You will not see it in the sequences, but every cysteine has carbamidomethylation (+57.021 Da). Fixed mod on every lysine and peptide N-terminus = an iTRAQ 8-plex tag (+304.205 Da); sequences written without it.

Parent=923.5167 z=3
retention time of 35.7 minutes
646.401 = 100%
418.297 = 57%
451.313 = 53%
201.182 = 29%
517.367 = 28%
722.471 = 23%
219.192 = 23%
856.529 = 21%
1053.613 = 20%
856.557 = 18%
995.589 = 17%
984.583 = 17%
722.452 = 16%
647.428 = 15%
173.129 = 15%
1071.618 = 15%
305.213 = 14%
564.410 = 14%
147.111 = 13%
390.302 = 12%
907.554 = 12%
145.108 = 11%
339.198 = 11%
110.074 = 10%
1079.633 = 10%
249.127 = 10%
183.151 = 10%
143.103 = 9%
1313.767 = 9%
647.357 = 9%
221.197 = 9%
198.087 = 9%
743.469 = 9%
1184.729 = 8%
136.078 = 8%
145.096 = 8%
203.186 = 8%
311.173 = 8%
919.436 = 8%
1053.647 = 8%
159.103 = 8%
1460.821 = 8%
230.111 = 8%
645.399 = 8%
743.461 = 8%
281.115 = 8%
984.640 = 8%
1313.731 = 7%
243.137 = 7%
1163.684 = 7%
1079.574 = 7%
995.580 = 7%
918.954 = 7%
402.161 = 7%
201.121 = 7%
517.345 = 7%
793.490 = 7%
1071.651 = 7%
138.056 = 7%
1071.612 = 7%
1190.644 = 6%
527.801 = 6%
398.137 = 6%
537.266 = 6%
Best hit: IVEPIQSIEFTQGDGGAGTIK (99%)
Elemental formula: C109[13C]14H202N30[15N]2O39
Calculated monoisotopic mass: 2767.5217 Da
Mass error: +2.4 ppm
Matched intensity: 49%
Cleavages seen: 13 of 20
Source protein: Bet v I/Major latex protein domain-containing protein (Ahy_B04g070186, A0A444ZFJ7)
Organism: Arachis hypogaea
Ion assignments:
646.401 = 100% <b3>
418.297 = 57% <b1>
451.313 = 53% <y1>
201.182 = 29% <n/a>
517.367 = 28% <b2>
722.471 = 23% <y4>
219.192 = 23% <n/a>
856.529 = 21% <n/a>
1053.613 = 20% <b7-H2O>
856.557 = 18% <b5>
995.589 = 17% <n/a>
984.583 = 17% <n/a>
722.452 = 16% <n/a>
647.428 = 15% <y3-H2O>
173.129 = 15% <n/a>
1071.618 = 15% <n/a>
305.213 = 14% <cleaved tag>
564.410 = 14% <y2>
147.111 = 13% <n/a>
390.302 = 12% <a1>
907.554 = 12% <y7>
145.108 = 11% <n/a>
339.198 = 11% <n/a>
110.074 = 10% <n/a>
1079.633 = 10% <n/a>
249.127 = 10% <n/a>
183.151 = 10% <n/a>
143.103 = 9% <n/a>
1313.767 = 9% <b9>
647.357 = 9% <n/a>
221.197 = 9% <n/a>
198.087 = 9% <n/a>
743.469 = 9% <n/a>
1184.729 = 8% <b8>
136.078 = 8% <n/a>
145.096 = 8% <n/a>
203.186 = 8% <n/a>
311.173 = 8% <n/a>
919.436 = 8% <n/a>
1053.647 = 8% <n/a>
159.103 = 8% <n/a>
1460.821 = 8% <b10>
230.111 = 8% <n/a>
645.399 = 8% <n/a>
743.461 = 8% <b4>
281.115 = 8% <n/a>
984.640 = 8% <n/a>
1313.731 = 7% <n/a>
243.137 = 7% <internal IE>
1163.684 = 7% <n/a>
1079.574 = 7% <n/a>
995.580 = 7% <n/a>
918.954 = 7% <n/a>
402.161 = 7% <internal TQGD>
201.121 = 7% <n/a>
517.345 = 7% <n/a>
793.490 = 7% <n/a>
1071.651 = 7% <b7>
138.056 = 7% <n/a>
1071.612 = 7% <n/a>
1190.644 = 6% <y10-NH3>
527.801 = 6% <n/a>
398.137 = 6% <n/a>
537.266 = 6% <n/a>

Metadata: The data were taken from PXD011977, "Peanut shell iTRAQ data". Sampled organism(s): Arachis hypogaea. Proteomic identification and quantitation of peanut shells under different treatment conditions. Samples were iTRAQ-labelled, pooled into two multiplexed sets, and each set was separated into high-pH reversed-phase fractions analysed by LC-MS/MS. Sample conditions: run type: fraction series; material: shell; extract: high-pH reversed-phase peptide fraction; itraq channels: mixed treatment conditions. The enzyme used for digestion was trypsin. The mass spectrometer was TripleTOF 5600.